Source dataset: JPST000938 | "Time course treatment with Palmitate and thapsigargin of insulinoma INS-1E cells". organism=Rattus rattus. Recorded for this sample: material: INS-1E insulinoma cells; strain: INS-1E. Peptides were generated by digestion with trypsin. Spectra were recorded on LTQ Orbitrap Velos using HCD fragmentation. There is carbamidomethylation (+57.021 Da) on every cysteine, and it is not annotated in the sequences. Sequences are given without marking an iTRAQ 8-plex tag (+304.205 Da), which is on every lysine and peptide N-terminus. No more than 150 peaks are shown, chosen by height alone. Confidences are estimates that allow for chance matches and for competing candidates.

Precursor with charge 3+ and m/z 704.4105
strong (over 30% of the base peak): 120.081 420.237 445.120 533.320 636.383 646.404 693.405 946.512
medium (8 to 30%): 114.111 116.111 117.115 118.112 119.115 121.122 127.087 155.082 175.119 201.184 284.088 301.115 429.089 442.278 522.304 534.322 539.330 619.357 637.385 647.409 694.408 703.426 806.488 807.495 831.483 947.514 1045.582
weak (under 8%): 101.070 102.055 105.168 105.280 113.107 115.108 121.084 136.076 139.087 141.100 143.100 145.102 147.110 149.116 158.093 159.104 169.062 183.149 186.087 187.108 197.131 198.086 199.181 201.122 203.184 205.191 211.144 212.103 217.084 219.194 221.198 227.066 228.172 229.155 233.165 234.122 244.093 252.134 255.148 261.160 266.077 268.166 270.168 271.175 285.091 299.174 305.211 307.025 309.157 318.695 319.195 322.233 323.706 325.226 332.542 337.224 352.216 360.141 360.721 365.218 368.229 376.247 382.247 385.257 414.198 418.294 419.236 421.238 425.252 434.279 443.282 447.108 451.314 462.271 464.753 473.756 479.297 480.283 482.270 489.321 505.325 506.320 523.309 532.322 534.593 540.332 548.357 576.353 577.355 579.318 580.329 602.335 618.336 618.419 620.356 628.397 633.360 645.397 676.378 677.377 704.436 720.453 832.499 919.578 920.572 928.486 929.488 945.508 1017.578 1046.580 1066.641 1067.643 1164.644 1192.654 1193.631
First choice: DLLGQDVFLIGPPGPLR
Match confidence: 99%
Modified residues: only the fixed ones
Calculated mass: 2110.2093 Da
Matched intensity: 67%
Backbone bonds with an ion: 14 of 16
Protein: von Willebrand factor A domain-containing protein 8 (Vwa8, A0A0G2K3W1)
Ion assignments: y1 +R = 175.119; y3 +PL = 385.257; y4 +G = 442.278; y5 +P = 539.330; y5^2 = 270.168; y6 +P = 636.383; y6^2 = 318.695; y7 +G = 693.405; y8 +I = 806.488; y9 +L = 919.578; y10 +F = 1066.641; b1 +D = 420.237; b2 +L = 533.320; b3 +L = 646.404; b5 +GQ = 831.483; b6 +D = 946.512; b7 +V = 1045.582; b8 +F = 1192.654; y1-NH3 = 158.093; y2-NH3 = 271.175; y3-NH3 = 368.229; y4-NH3 = 425.252; y5-NH3 = 522.304; y6-NH3 = 619.357; y7-NH3 = 676.378; b3-H2O = 628.397; b6-NH3 = 929.488; a2 = 505.325; a3 = 618.419; a7 = 1017.578; a8 = 1164.644; int(GP-CO) = 127.087; int(GP) = 155.082; int(PL-CO) = 183.149; int(GQ) = 186.087; int(PL) = 211.144; int(FL-CO) = 233.165; int(QD) = 244.093; int(GPP) = 252.134; int(FL) = 261.160; int(IGP) = 268.166; int(LGQ) = 299.174; int(GQD) = 301.115; int(GPPG) = 309.157; int(IGPP) = 365.218; int(LGQD) = 414.198; int(PPGPL) = 462.271; imm Q = 101.070; whole tag = 305.211; tag reporter = 113.107; tag reporter = 114.111; tag reporter = 115.108; tag reporter = 116.111; tag reporter = 117.115; tag reporter = 118.112; tag reporter = 119.115; tag reporter = 121.122; y6^2 M+1 = 319.195; b1 M+1 = 421.238; y4 M+1 = 443.282; a2 M+1 = 506.320; y5-NH3 M+1 = 523.309; b2 M+1 = 534.322; y5 M+1 = 540.332; y6-NH3 M+1 = 620.356; y6 M+1 = 637.385; b3 M+1 = 647.409; y7-NH3 M+1 = 677.377; y7 M+1 = 694.408; y8 M+1 = 807.495; b5 M+1 = 832.499; y9 M+1 = 920.572; b6 M+1 = 947.514; b7 M+1 = 1046.580; y10 M+1 = 1067.643